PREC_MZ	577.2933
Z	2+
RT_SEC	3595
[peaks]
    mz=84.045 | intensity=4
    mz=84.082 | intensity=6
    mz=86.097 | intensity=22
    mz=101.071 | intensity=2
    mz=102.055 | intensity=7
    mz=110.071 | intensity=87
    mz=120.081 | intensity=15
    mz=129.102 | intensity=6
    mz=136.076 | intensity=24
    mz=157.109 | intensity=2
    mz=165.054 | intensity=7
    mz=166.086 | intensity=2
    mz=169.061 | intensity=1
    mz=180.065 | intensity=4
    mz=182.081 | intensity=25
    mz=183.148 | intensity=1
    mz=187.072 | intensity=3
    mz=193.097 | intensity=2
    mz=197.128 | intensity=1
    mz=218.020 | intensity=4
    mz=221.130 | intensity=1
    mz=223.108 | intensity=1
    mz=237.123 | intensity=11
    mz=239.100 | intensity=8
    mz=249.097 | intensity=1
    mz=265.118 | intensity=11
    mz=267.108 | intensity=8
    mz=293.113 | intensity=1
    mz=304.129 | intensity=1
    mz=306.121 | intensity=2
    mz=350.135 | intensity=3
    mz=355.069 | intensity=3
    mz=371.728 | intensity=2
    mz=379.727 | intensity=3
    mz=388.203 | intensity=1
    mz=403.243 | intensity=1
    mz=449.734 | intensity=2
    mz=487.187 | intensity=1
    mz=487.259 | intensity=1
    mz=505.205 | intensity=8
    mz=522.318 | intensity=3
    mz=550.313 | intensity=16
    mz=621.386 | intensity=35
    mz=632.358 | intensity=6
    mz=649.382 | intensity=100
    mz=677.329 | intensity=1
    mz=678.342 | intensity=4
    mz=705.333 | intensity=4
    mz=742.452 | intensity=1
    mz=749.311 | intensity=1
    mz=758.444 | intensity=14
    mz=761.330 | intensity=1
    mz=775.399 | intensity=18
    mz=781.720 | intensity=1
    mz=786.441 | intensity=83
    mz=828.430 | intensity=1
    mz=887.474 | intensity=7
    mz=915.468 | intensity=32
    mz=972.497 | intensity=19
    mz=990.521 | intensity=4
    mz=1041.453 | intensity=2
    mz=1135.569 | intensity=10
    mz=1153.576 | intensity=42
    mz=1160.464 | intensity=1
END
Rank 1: RVFFVHEGY (confident)
Mods: none
Chemical formula: C56H76N14O13
Calculated mass: 1152.5716 Da
Share of listed intensity explained: 73%
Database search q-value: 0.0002
Species: Homo sapiens
Residues the ladder does not order: R1-F3
Fragment assignments:
  84.045 immonium E-H2O
  102.055 immonium E
  110.071 immonium H
  120.081 immonium F
  136.076 immonium Y
  169.061 internal EG-H2O
  182.081 y(1)+
  187.072 internal EG
  239.100 y(2)+
  249.097 internal HE-H2O
  267.108 internal HE
  350.135 y(3)-H2O+
  403.243 b(3)+
  449.734 b(7)-NH3++
  487.187 y(4)-H2O+
  505.205 y(4)+
  522.318 a(4)+
  550.313 b(4)+
  621.386 a(5)+
  632.358 b(5)-NH3+
  649.382 b(5)+
  758.444 a(6)+
  786.441 b(6)+
  972.497 b(8)+
  1153.576 prec+

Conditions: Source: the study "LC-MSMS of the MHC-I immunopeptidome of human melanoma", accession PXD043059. Taxonomy: Homo sapiens. Conditions of this sample: extract: MHC class I immunoprecipitated peptides. These are peptides measured without any protease digest. MS/MS acquired on orbitrap.